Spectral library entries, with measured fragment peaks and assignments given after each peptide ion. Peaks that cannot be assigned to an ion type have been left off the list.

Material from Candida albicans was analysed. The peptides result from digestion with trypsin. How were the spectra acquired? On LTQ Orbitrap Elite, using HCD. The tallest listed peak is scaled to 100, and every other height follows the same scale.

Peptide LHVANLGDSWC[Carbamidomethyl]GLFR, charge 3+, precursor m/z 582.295
110.0723	22	Imm-H
120.0817	58	Imm-F
133.0439	16	Imm-C(cam)
159.0926	100	Imm-W
171.1136	7	internal-VA
175.1201	30	y1
251.1516	44	b2
305.1626	11	y2-NH3
322.1887	16	y2
331.1456	11	internal-C[Carbamidomethyl]GL
350.2212	26	b3
356.1952	14	internal-ANLG
421.2563	13	b4
435.2752	9	y3
492.2961	56	y4
535.3027	27	b5
635.3007	7	y5-NH3
648.3902	11	b6
652.3276	78	y5
820.4374	10	b8
838.4088	19	y6
889.4598	7	b9-H2O
890.4491	7	b9-NH3
907.4680	10	b9
925.4404	11	y7
1040.4639	7	y8
Assignment confidence: 0.99

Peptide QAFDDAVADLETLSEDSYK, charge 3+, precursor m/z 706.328
101.0719	14	a1
102.0559	26	Imm-E
120.0817	94	Imm-F
129.1032	28	y1-H2O
130.0872	19	y1-NH3
136.0765	41	Imm-Y
143.1189	10	internal-AV-CO
147.1137	37	y1
171.1140	10	internal-AV
172.1084	11	a2
187.0725	24	internal-DA
187.1453	26	internal-TL-CO
200.1040	14	b2
201.1245	41	internal-LS
215.1402	22	internal-TL
217.0827	13	internal-SE
229.1195	17	internal-DL
243.1344	16	internal-LE
263.1042	9	internal-FD
286.1416	18	internal-DAV
300.1555	12	internal-ADL
302.1006	14	internal-DDA
310.1780	21	y2
330.1435	10	b3-NH3
332.1096	14	internal-SED
347.1728	16	b3
378.1317	18	internal-FDD
397.2113	32	y3
419.1426	9	internal-SEDS
445.1736	9	b4-NH3
449.1676	14	internal-AFDD
512.2377	32	y4
559.2162	16	b5-H2O
560.2035	25	b5-NH3
630.2549	25	b6-H2O
631.2445	28	b6-NH3
641.2817	26	y5
648.2656	42	b6
728.3138	100	y6
747.3369	21	b7
841.3983	39	y7
915.3895	18	b9-H2O
933.4014	30	b9
942.4467	66	y8
1053.4813	18	y9-H2O
1071.4891	30	y9
Assignment confidence: 0.99

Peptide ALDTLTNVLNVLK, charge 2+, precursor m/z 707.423
129.1032	42	y1-H2O
130.0872	26	y1-NH3
147.1138	52	y1
157.1346	100	a2
185.1296	49	b2
260.1985	17	y2
300.1578	23	b3
315.1681	13	internal-TNV
327.2037	15	internal-NVL
383.1932	18	b4-H2O
401.2060	18	b4
473.3100	19	y4
586.4007	17	y5
799.5078	17	y7
900.5604	41	y8
1013.6473	11	y9
1229.7190	15	y11
Assignment confidence: 0.99

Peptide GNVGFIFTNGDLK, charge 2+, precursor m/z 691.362
120.0817	61	Imm-F
129.1032	46	y1-H2O
130.0871	21	y1-NH3
147.1137	36	y1
155.0461	17	b2-NH3
172.0727	100	b2
243.1499	9	a3
260.1986	19	y2
271.1419	11	b3
311.1371	18	b4-NH3
328.1647	8	b4
546.2951	10	y5
588.3127	11	b6
647.3435	10	y6
794.4108	19	y7
907.4929	8	y8
Assignment confidence: 0.99

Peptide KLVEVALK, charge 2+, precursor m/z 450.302
101.1084	5	a1
102.0559	4	Imm-E
129.1031	100	y1-H2O
130.0871	27	y1-NH3
147.1136	37	y1
225.1606	5	b2-NH3
242.1874	5	b2
260.1982	13	y2
300.1565	5	internal-EVA
328.1914	6	internal-VEV
331.2351	9	y3
342.2062	7	internal-LVE
399.2294	6	internal-VEVA
413.2401	6	internal-EVAL
430.3047	5	y4
441.7893	5	precursor-NH3²⁺
559.3481	6	y5
658.4174	20	y6
771.5033	16	y7
Assignment confidence: 0.99

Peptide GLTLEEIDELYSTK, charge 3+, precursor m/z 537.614
102.0560	41	Imm-E
129.1033	32	y1-H2O
130.0873	19	y1-NH3
136.0766	72	Imm-Y
143.1188	100	a2
147.1137	44	y1
171.1139	33	b2
187.1453	85	internal-LT-CO
197.1297	22	internal-LT-H2O
201.1246	7	internal-ID-CO
215.1403	55	internal-LT
217.0830	16	internal-DE-CO
225.1255	6	internal-LE-H2O
229.1198	12	internal-ID
230.1512	12	y2-H2O
231.0984	7	internal-EE-CO
241.0831	8	internal-EE-H2O
243.1352	21	internal-LE
245.0782	41	internal-DE
248.1620	42	y2
254.1513	32	b3-H2O
259.0939	16	internal-EE
272.1620	24	b3
326.1732	8	internal-TLE-H2O
335.1946	65	y3
340.1523	6	internal-EID-H2O
344.1833	11	internal-TLE
358.1629	21	internal-EID
367.2366	12	b4-H2O
372.1790	12	internal-LEE
473.2273	7	internal-TLEE
480.2508	9	y4-H2O
496.2770	8	b5-H2O
498.2593	75	y4
611.3443	34	y5
625.3207	14	b6-H2O
643.3330	6	b6
722.3770	10	y6-H2O
740.3885	22	y6
855.4143	38	y7
968.4975	8	y8
1226.5835	6	y10
Assignment confidence: 0.99